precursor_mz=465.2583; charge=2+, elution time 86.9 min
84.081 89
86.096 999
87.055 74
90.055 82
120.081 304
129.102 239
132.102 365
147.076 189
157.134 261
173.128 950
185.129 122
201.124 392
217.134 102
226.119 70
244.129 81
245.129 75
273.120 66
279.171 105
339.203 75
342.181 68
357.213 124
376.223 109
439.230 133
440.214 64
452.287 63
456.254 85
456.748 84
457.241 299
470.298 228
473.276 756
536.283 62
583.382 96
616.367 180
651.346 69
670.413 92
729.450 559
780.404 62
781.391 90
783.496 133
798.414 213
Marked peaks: y1 (132.102), y2 (279.171), y3 (376.223), y4 (473.276), b2 (185.129), b5 (457.241), b7 (651.346), b8 (798.414), b5-H2O (439.230), b5-NH3 (440.214), b6-H2O (536.283), b8-H2O (780.404), b8-NH3 (781.391), a2 (157.134), precursor-H2O++ (456.254), precursor-NH3++ (456.748), int PF-CO (217.134), int PF (245.129), int GNT (273.120), int PPF (342.181), immonium L/I (86.096), immonium N (87.055), immonium F (120.081)
Matches: {"ALGNTPPFL": "good, 95%"}
Precursor error: +0.2 ppm
Cleavages seen: 5 of 8
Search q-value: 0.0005
Protein's organism: Homo sapiens

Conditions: Organism of origin: Homo sapiens. Sample conditions: run type: fraction series; strain: SK-N-MC expressing HLA-A*02:01; material: cells; health: Ewing sarcoma; treatment: interferon gamma; dose: 100 IU/mL; time: 24 h; extract: HLA class I peptides (bb7.2 immunoprecipitation); fraction: 6. The peptides were analyzed without enzymatic digestion. Instrument: Orbitrap Fusion; fragmentation: HCD.